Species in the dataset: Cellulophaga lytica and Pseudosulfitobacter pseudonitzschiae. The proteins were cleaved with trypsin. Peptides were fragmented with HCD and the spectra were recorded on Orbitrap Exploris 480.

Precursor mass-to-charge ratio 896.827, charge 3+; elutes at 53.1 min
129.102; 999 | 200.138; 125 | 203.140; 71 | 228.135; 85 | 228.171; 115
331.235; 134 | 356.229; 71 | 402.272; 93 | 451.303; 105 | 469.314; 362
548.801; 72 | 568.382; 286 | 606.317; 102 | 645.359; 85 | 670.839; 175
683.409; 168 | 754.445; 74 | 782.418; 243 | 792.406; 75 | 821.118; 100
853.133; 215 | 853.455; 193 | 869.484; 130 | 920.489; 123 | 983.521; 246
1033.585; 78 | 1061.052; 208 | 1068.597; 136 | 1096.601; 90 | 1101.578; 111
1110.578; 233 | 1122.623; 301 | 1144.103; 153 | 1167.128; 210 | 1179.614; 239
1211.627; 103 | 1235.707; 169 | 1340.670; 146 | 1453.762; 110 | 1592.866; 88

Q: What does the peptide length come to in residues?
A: Its length is 25 residues.

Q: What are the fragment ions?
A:
469.314: b5
1122.623: y10
568.382: b6
983.521: b10
782.418: y7
1179.614: b22++
1110.578: y20++
1167.128: y21++
1061.052: y19++
670.839: b13++
1235.707: y11
683.409: b7
1144.103: b21++
1340.670: b13
331.235: y3
200.138: a3
228.171: internal VK
1101.578: y20-H2O++
1453.762: b14
451.303: b5-H2O
1211.627: b12
606.317: b12++
821.118: y22+++
402.272: y4
1096.601: b11
1592.866: y14
228.135: b3
645.359: y6
754.445: b8
548.801: b11++
356.229: b4
203.140: y2

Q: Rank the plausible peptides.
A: GAVKLVDADNIDELINLLHNEAKAI
Estimated probability: 99%
Runners-up: none found